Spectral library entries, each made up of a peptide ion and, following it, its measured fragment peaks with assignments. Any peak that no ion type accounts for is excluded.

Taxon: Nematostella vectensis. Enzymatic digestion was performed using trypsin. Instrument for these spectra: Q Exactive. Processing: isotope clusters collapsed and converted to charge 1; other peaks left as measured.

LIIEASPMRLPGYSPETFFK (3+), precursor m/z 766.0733
2070.032(100%) = y18,1827.908(80%) = y16,1956.949(74%) = y17,1756.870(53%) = y15,199.180(47%) = a2,1669.839(47%) = y14,227.175(32%) = b2,1172.563(14%) = y10,
768.392(14%) = y6,243.134(13%) = IE internal,1938.939(12%) = y17-H2O,294.181(12%) = y2,215.139(9%) = IE-CO internal,542.296(8%) = y4,855.423(8%) = y7,314.171(7%) = IEA internal,
1809.903(6%) = y16-H2O,441.251(6%) = y3,2052.017(6%) = y18-H2O,340.259(5%) = b3,310.140(4%) = PET-H2O internal,1075.517(4%) = y9,427.255(3%) = IIEA internal,2183.107(3%) = y19,
469.302(3%) = b4,869.933(2%) = y15-H2O^2+,385.201(2%) = PMR internal,276.171(2%) = y2-H2O,356.219(2%) = IIE internal,328.151(2%) = PET internal,227.103(2%) = PE internal,586.787(2%) = y10^2+,
401.205(2%) = IEAS internal,1285.647(1%) = y11,1652.827(1%) = y14-NH3
Probability: 0.99

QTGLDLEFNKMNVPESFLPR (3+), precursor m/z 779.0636
845.451(100%) = y7,619.356(13%) = y5,1058.563(12%) = y9,2106.053(12%) = y18,1189.601(11%) = y10,944.527(11%) = y8,498.220(11%) = b5-NH3,207.113(10%) = SF-CO internal,
201.123(10%) = LD-CO internal,739.354(10%) = b7-H2O,1935.948(9%) = y16,175.119(8%) = y1,748.401(6%) = y6,286.137(6%) = GLD internal,1032.496(5%) = b18^2+,272.172(5%) = y2,
497.235(5%) = b5-H2O,611.305(5%) = b6-NH3,235.108(5%) = SF internal,1374.636(4%) = b12-NH3,1000.471(4%) = b9-H2O,229.117(4%) = LD internal,230.113(4%) = b2,383.191(4%) = b4-NH3,
910.967(3%) = y15^2+,212.102(3%) = b2-H2O,255.144(3%) = y2-NH3,610.319(3%) = b6-H2O,1018.476(3%) = b9
Probability: 0.99

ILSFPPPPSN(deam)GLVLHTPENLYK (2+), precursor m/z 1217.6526
1974.029(100%) = y18,1779.925(35%) = y16,1876.978(35%) = y17,1383.763(24%) = y12,1956.017(18%) = y18-H2O,591.277(16%) = PPPPSN(deam) internal,763.397(12%) = y6,1682.869(7%) = y15,
296.197(7%) = b3-H2O,1664.861(6%) = y15-H2O,864.444(6%) = y7,1858.963(5%) = y17-H2O,227.175(5%) = b2,1114.585(4%) = y9,314.207(4%) = b3,228.134(4%) = NL internal,
2121.094(4%) = y19,397.171(3%) = PPSN(deam) internal,1762.907(3%) = y16-NH3,1001.504(3%) = y8,199.180(3%) = a2,537.303(3%) = y4,443.268(2%) = b4-H2O,881.467(2%) = y16-H2O^2+,
1498.786(2%) = y13,530.333(2%) = a5,1051.545(2%) = b10,540.317(2%) = b5-H2O,558.329(2%) = b5,445.243(2%) = LSFP internal,1213.654(1%) = y10
Probability: 0.99